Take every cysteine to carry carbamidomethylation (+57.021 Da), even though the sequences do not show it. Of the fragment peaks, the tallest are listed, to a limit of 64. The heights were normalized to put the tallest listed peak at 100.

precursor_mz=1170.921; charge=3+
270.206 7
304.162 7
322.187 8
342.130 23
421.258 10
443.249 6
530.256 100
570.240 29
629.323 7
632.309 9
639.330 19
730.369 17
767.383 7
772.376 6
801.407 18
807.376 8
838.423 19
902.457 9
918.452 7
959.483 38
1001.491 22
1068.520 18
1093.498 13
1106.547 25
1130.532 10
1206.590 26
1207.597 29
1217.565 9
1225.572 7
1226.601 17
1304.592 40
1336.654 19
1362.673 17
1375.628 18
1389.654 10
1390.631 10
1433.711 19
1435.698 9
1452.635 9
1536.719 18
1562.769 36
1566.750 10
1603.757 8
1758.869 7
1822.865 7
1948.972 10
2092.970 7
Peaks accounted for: 304.162 is y2, 530.256 is y4, 629.323 is y5, 632.309 is b11 2+, 730.369 is y6, 772.376 is b6, 801.407 is y7, 902.457 is y8, 959.483 is y9, 1093.498 is b9, 1106.547 is y10, 1206.590 is b10, 1207.597 is y11, 1336.654 is y12, 1362.673 is b12, 1433.711 is b13, 1435.698 is y13, 1562.769 is b14, 1566.750 is y14, 1758.869 is b16, 1948.972 is y18
Suggested sequence: RCEVQVSYAIGVAEPVSVMVETFGTATVPEER (0.90)
Calculated monoisotopic mass: 3509.7171 Da | Intensity explained: 55% | Cleavages seen: 20 of 31 | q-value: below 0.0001 | Protein match: S-adenosylmethionine synthase (metK, Q1CY83) | Position in protein: 292-323 | Organism: Myxococcus xanthus | Neutral mass: 3509.741 Da

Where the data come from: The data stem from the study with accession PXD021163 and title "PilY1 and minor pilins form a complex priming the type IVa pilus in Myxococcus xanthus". The origin of the sample is Myxococcus xanthus DK 1622. Proteins were digested with trypsin. Instrument for these spectra: Q Exactive.